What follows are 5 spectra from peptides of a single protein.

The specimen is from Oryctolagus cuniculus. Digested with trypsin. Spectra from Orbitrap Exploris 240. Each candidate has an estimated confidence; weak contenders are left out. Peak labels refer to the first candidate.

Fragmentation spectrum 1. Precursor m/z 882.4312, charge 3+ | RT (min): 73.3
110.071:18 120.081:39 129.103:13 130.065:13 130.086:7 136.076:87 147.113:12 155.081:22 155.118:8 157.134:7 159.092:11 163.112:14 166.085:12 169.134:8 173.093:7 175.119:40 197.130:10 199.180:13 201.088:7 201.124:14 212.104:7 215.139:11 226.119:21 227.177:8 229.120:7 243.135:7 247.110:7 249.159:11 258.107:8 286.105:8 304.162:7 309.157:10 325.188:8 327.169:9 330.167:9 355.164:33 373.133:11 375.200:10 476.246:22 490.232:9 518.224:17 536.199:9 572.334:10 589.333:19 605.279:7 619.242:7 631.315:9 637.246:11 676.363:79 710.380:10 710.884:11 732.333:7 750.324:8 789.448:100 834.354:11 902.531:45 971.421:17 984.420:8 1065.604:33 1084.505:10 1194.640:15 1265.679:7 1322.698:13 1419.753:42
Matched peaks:
| m/z | ion |
|---|---|
| 175.12 | y1 +R |
| 304.16 | y2 +E |
| 375.20 | y3 +A |
| 476.25 | y4 +T |
| 589.33 | y5 +I |
| 676.36 | y6 +S |
| 789.45 | y7 +I |
| 902.53 | y8 +I |
| 1065.60 | y9 +Y |
| 1194.64 | y10 +E |
| 1265.68 | y11 +A |
| 1322.70 | y12 +G |
| 1419.75 | y13 +P |
| 710.38 | y13^2 |
| 984.42 | b9 |
| 286.11 | b3-18 |
| 373.13 | b4-18 |
| 536.20 | b5-18 |
| 637.25 | b6-18 |
| 155.08 | int(PG) |
| 173.09 | int(TA) |
| 197.13 | int(TL-18) |
| 199.18 | int(II-28) |
| 201.09 | int(AE) |
| 201.12 | int(IS) |
| 215.14 | int(TL) |
| 226.12 | int(PGA) |
| 227.18 | int(II) |
| 229.12 | int(DL) |
| 243.14 | int(LE) |
| 258.11 | int(GAE) |
| 330.17 | int(LTD) |
| 355.16 | int(EPGA) |
| 518.22 | int(PGAEY) |
| 631.32 | int(PGAEYI) |
| 136.08 | imm. Y |
| 710.88 | y13^2 isotope |
Matches: {"DSTSYTLTDLEPGAEYIISITAER": "99%"}

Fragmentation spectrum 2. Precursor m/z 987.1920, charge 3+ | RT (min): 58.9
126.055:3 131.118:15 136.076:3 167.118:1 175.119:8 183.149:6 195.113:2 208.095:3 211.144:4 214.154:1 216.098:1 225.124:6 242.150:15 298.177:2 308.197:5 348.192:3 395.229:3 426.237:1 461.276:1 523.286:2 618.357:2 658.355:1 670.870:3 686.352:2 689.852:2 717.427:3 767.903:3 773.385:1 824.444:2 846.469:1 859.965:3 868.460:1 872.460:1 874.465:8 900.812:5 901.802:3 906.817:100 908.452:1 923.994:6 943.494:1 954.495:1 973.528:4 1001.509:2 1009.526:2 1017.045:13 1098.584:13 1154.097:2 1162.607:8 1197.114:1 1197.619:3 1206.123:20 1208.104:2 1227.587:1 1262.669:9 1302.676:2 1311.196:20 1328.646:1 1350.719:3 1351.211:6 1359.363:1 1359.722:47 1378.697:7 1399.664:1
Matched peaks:
| m/z | ion |
|---|---|
| 175.12 | y1 +R |
| 618.36 | y6 |
| 717.43 | y7 +V |
| 846.47 | y8 +E |
| 1009.53 | y9 +Y |
| 1378.70 | y13 |
| 689.85 | y13^2 |
| 767.90 | y14^2 +R |
| 824.44 | y15^2 +L |
| 859.97 | y16^2 +A |
| 923.99 | y17^2 +Q |
| 973.53 | y18^2 +V |
| 1017.05 | y19^2 +S |
| 1098.58 | y20^2 +Y |
| 1162.61 | y21^2 +Q |
| 1206.12 | y22^2 +S |
| 1262.67 | y23^2 +L |
| 1311.20 | y24^2 +P |
| 874.47 | y24^3 |
| 1359.72 | y25^2 +P |
| 906.82 | y25^3 |
| 242.15 | b2 +LQ |
| 1154.10 | y21-17^2 |
| 1197.11 | y22-18^2 |
| 1197.62 | y22-17^2 |
| 1302.68 | y24-17^2 |
| 1350.72 | y25-18^2 |
| 1351.21 | y25-17^2 |
| 225.12 | b2-17 |
| 214.15 | a2 |
| 167.12 | int(PP-28) |
| 183.15 | int(PL-28) |
| 195.11 | int(PP) |
| 211.14 | int(PL) |
| 216.10 | int(SQ) |
| 298.18 | int(PLS) |
| 308.20 | int(PPL) |
| 395.23 | int(PPLS) |
| 426.24 | int(PLSQ) |
| 523.29 | int(PPLSQ) |
| 686.35 | int(PPLSQY) |
| 136.08 | imm. Y |
Matches: {"LQPPLSQYSVQALRPGSQYEVSVSAVR": "99%"}

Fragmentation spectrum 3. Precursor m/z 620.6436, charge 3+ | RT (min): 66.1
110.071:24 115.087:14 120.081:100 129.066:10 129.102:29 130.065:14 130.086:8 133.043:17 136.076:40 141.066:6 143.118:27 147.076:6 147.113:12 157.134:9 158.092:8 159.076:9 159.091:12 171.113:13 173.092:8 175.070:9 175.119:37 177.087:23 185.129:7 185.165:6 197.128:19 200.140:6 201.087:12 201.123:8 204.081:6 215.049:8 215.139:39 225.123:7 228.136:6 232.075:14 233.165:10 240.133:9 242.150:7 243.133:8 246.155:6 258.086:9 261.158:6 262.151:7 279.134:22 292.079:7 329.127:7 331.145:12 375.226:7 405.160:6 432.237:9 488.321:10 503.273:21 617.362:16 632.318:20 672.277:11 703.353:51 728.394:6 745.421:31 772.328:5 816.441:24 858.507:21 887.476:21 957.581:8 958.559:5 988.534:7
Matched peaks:
| m/z | ion |
|---|---|
| 175.12 | y1 +R |
| 262.15 | y2 +S |
| 488.32 | y4 +LL |
| 617.36 | y5 +E |
| 745.42 | y6 +Q |
| 858.51 | y7 +L |
| 957.58 | y8 +V |
| 232.08 | b2 +AC[Carbamidomethyl] |
| 329.13 | b3 +P |
| 158.09 | y1-17 |
| 728.39 | y6-17 |
| 204.08 | a2 |
| 133.04 | imm. C(cam) |
Matches: {"AC[Carbamidomethyl]PC[Carbamidomethyl]AGSAQVLQELLSR": "99%"}

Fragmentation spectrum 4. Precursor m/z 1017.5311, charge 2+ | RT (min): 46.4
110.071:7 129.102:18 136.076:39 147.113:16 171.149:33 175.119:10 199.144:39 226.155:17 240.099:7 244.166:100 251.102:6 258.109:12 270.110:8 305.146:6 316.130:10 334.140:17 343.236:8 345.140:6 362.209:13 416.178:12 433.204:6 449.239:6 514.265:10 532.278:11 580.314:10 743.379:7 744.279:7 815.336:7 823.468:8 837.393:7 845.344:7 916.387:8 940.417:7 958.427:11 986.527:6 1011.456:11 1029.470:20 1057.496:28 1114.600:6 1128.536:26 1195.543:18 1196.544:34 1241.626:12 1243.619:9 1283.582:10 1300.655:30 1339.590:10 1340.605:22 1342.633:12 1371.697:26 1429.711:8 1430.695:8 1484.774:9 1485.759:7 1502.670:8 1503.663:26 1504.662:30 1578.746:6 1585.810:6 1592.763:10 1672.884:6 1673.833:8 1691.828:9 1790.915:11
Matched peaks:
| m/z | ion |
|---|---|
| 147.11 | y1 +K |
| 244.17 | y2 +P |
| 343.24 | y3 +V |
| 823.47 | y7 |
| 986.53 | y8 +Y |
| 1114.60 | y9 +Q |
| 1243.62 | y10 +E |
| 1300.66 | y11 +G |
| 1371.70 | y12 +A |
| 1484.77 | y13 +L |
| 1585.81 | y14 +T |
| 199.14 | b2 +VV |
| 362.21 | b3 +Y |
| 449.24 | b4 +S |
| 1578.75 | b14 |
| 1691.83 | b15 +L |
| 1790.92 | b16 +V |
| 129.10 | y1-18 |
| 226.16 | y2-18 |
| 532.28 | b5-18 |
| 1673.83 | b15-18 |
| 171.15 | a2 |
| 240.10 | int(EQ-18) |
| 251.10 | int(YS) |
| 258.11 | int(EQ) |
| 110.07 | imm. H |
| 136.08 | imm. Y |
Matches: {"VVYSTLAGEQYHETLVPK": "99%"}
Apparently also in the isolation window: ASEQIYGSPSSSPYEC[Carbamidomethyl]LR [z=2] - y1 175.12, b4 416.18, y6 837.39, y8 1011.46, y10 1195.54, y12 1339.59

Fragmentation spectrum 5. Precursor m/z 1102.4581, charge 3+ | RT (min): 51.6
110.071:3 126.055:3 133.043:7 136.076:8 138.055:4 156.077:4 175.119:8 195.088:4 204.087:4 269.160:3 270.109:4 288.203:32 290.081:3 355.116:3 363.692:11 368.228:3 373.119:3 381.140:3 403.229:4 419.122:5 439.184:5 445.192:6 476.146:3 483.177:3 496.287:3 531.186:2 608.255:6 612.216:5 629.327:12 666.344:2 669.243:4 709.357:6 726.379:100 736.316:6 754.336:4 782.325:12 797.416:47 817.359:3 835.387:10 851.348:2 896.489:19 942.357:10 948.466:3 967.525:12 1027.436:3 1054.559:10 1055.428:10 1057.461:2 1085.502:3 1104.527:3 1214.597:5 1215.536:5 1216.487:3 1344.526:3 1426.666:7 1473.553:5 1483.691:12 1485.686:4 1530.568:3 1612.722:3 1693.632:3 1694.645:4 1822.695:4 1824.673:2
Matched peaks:
| m/z | ion |
|---|---|
| 175.12 | y1 +R |
| 288.20 | y2 +L |
| 403.23 | y3 +D |
| 629.33 | y5 +PE |
| 726.38 | y6 +P |
| 363.69 | y6^2 |
| 797.42 | y7 +A |
| 896.49 | y8 +V |
| 967.53 | y9 +A |
| 1054.56 | y10 +S |
| 1214.60 | y11 +C[Carbamidomethyl] |
| 1426.67 | y13 +PD |
| 1483.69 | y14 +G |
| 1612.72 | y15 +E |
| 195.09 | b2 +GH |
| 355.12 | b3 +C[Carbamidomethyl] |
| 483.18 | b4 +Q |
| 612.22 | b5 +E |
| 669.24 | b6 +G |
| 782.33 | b7 +L |
| 942.36 | b8 +C[Carbamidomethyl] |
| 1055.43 | b9 +I |
| 1344.53 | b11 +C[Carbamidomethyl]E |
| 1473.55 | b12 +E |
| 1530.57 | b13 +G |
| 1693.63 | b14 +Y |
| 1822.70 | b15 +E |
| 709.36 | y6-17 |
| 754.34 | a7 |
| 270.11 | int(GPD) |
| 290.08 | int(C[Carbamidomethyl]E) |
| 373.12 | int(PDC[Carbamidomethyl]) |
| 419.12 | int(C[Carbamidomethyl]EE) |
| 439.18 | int(PPED) |
| 476.15 | int(C[Carbamidomethyl]EEG) |
| 531.19 | int(PDC[Carbamidomethyl]SA) |
| 110.07 | imm. H |
| 133.04 | imm. C(cam) |
| 136.08 | imm. Y |
| 1694.65 | b14 isotope |
Matches: {"GHC[Carbamidomethyl]QEGLC[Carbamidomethyl]IC[Carbamidomethyl]EEGYEGPDC[Carbamidomethyl]SAVAPPEDLR": "99%"}

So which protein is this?
Tenascin-R (TNR, G1TEG5).

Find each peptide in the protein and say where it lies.
ACPCAGSAQVLQELLSR (125-141), GHCQEGLCICEEGYEGPDCSAVAPPEDLR (306-334), LQPPLSQYSVQALRPGSQYEVSVSAVR (553-579), VVYSTLAGEQYHETLVPK (627-644), DSTSYTLTDLEPGAEYIISITAER (736-759).

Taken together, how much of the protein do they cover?
115 of 1359 residues (8%).